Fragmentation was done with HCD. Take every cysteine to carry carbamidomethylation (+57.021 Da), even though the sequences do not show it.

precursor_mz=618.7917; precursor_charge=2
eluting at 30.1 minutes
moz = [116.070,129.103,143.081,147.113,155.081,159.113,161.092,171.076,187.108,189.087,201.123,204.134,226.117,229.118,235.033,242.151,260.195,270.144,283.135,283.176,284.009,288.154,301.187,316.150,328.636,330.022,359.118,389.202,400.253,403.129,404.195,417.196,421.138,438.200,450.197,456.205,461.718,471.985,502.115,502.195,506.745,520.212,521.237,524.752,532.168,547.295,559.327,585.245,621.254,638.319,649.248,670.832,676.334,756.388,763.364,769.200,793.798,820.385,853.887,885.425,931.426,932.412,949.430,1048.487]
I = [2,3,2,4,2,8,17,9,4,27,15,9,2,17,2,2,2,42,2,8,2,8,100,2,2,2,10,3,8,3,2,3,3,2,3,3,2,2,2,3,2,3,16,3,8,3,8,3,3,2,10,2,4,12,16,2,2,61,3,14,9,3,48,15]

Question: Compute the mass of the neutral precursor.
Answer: Using (m/z − 1.00728) × 2, the mass is 1235.569 Da.

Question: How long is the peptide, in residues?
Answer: It contains 12 residues.

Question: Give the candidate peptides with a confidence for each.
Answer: TSVEGSEM[+15.9949]VPGK, probability 99%

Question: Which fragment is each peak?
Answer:
y3: 301.187
y8: 820.385
y9: 949.430
b3-H2O: 270.144
b2: 189.087
int. VE: 229.118
a2: 161.092
y7: 763.364
y10: 1048.487
int. VE-CO: 201.123
y9-CH4SO: 885.425
y8-CH4SO: 756.388
y2: 204.134
b2-H2O: 171.076
y9-H2O: 931.426
y4: 400.253
b3: 288.154
y3-H2O: 283.176
y1: 147.113
y6: 676.334
y2-NH3: 187.108
y10^2: 524.752
y9-NH3: 932.412
b4: 417.196
b5-H2O: 456.205
int. GSEM[+15.9949]: 421.138
a4: 389.202
y5: 547.295
y1-H2O: 129.103
int. SVE: 316.150
int. PG: 155.081

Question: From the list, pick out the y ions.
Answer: y1, y2, y3, y4, y5, y6, y7, y8, y9 and y10.

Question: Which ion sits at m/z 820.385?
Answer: m/z: 820.385 | Ion: y8 | Description: the last 8 residues (GSEMVPGK), charge 1+